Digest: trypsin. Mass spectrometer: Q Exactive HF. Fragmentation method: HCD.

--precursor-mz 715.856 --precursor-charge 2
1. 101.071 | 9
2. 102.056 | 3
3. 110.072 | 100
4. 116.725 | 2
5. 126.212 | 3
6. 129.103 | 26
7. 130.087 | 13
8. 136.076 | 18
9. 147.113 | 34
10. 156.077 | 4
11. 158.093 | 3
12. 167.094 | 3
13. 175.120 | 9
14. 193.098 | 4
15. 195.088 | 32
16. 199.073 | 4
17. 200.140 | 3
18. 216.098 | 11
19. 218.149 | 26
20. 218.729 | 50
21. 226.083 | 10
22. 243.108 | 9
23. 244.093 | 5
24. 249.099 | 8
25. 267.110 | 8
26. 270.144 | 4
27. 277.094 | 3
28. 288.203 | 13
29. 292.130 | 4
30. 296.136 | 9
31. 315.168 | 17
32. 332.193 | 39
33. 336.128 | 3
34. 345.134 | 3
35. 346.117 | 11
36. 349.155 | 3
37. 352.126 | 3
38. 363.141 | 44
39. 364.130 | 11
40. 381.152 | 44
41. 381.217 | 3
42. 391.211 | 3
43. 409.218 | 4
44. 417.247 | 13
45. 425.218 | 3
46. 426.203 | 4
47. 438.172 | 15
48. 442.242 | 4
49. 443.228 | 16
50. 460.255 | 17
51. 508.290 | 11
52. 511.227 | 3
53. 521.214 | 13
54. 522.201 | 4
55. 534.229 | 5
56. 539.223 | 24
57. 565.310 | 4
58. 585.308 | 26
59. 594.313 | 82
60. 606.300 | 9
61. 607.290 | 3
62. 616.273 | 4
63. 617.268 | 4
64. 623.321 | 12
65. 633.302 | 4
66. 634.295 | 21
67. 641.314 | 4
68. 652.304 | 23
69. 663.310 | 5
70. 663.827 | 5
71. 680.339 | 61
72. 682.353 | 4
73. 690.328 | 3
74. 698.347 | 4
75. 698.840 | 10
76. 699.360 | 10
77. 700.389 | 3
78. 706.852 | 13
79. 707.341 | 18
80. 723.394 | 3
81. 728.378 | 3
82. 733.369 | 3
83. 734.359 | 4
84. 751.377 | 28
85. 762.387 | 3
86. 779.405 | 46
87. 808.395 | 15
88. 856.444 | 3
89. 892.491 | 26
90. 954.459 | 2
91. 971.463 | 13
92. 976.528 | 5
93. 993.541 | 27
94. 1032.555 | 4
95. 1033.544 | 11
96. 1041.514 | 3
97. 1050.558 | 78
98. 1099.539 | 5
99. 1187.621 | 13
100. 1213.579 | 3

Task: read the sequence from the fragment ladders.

Precursor record: m/z 715.856 | charge 2+ | neutral mass 1429.697 Da.

The y series goes from the C-terminus, and its starting value is water plus a proton (19.018):
y1 147.113: +128.095 = K
y2 218.149: +71.036 = A
y3 332.193: +114.044 = N
y4 460.255: +128.062 = Q
y5 623.321: +163.066 = Y
y6 680.339: +57.018 = G
y7 779.405: +99.066 = V
y8 892.491: +113.086 = L/I
y9 993.541: +101.050 = T
y10 1050.558: +57.017 = G
y11 1187.621: +137.063 = H
How far from the last y ion to MH+? 243.08 = possibly D + Q, or E + N, or G + W

b fragments, read from the N-terminus, starting with one proton (1.007):
b2 244.093: +243.086 = possibly D + Q, or E + N, or G + W
b3 381.152: +137.059 = H
b4 438.172: +57.020 = G
b5 539.223: +101.051 = T
b6 652.304: +113.081 = L/I
b7 751.377: +99.073 = V
b8 808.395: +57.018 = G
b9 971.463: +163.068 = Y

Combined: [gap 243.086]HGTLVGYQNAK. These steps give only the mass of each gap. L stands for leucine or isoleucine, which have the same mass.

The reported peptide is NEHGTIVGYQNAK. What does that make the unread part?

NE weighs 243.086, for the gap of 243.086.
Peptide mass: 1429.695 Da (calculated).

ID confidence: 0.99
Fragment ions:
y1 147.113
y2 218.149
y3 332.193
y4 460.255
y5 623.321
y6 680.339
y7 779.405
y8 892.491
y9 993.541
y10 1050.558
y11 1187.621
y11 2+ 594.313
b2 244.093
b3 381.152
b4 438.172
b5 539.223
b6 652.304
b7 751.377
b8 808.395
b9 971.463
b11 2+ 607.290
y1-H2O 129.103
y1-NH3 130.087
y2-H2O 200.140
y3-NH3 315.168
y4-H2O 442.242
y4-NH3 443.228
y6-NH3 663.310
y7-NH3 762.387
y10-H2O 1032.555
y10-NH3 1033.544
y11-H2O 2+ 585.308
b2-H2O 226.083
b3-H2O 363.141
b3-NH3 364.130
b5-H2O 521.214
b5-NH3 522.201
b6-H2O 634.295
b7-H2O 733.369
a2 216.098
a5 511.227
precursor-H2O 2+ 706.852
precursor-NH3 2+ 707.341
internal HG-CO 167.094
internal HG 195.088
internal QN 243.108
internal EH-H2O 249.099
internal EH 267.110
internal YQ 292.130
internal HGT 296.136
internal HGTI 409.218
imm Q 101.071
imm E 102.056
imm H 110.072
imm Y 136.076